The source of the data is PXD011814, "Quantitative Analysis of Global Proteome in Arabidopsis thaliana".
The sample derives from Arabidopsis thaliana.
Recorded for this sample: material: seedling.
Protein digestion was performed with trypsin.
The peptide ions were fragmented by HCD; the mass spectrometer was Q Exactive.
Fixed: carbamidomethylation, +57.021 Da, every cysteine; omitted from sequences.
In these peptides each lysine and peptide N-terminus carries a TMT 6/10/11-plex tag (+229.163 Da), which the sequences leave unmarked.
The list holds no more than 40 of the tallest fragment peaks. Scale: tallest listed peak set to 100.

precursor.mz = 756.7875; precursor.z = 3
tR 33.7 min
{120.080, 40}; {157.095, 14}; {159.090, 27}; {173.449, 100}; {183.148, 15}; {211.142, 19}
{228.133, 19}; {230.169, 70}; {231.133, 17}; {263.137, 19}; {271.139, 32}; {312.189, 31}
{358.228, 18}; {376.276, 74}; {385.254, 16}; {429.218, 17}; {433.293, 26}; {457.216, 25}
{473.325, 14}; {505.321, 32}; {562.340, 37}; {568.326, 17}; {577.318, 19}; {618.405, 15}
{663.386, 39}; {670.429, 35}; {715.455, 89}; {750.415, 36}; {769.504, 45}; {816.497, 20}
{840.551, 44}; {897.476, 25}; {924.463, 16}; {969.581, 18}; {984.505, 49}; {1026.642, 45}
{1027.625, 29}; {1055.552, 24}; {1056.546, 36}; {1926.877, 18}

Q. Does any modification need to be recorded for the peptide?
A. No reportable modification.

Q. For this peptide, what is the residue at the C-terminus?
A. Residue: lysine (K).

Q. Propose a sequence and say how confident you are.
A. IVEVVAETTAPLTPIEK (prob. 99%)

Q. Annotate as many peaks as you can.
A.
mz,ion
230.17,tag ion
312.19,int PLT
358.23,y(4)^2
376.28,y(1)
505.32,y(2)
618.41,y(3)
670.43,b(4)
715.46,y(4)
750.42,y(12)^2
769.50,b(5)
816.50,y(5)
840.55,b(6)
969.58,b(7)
1026.64,y(7)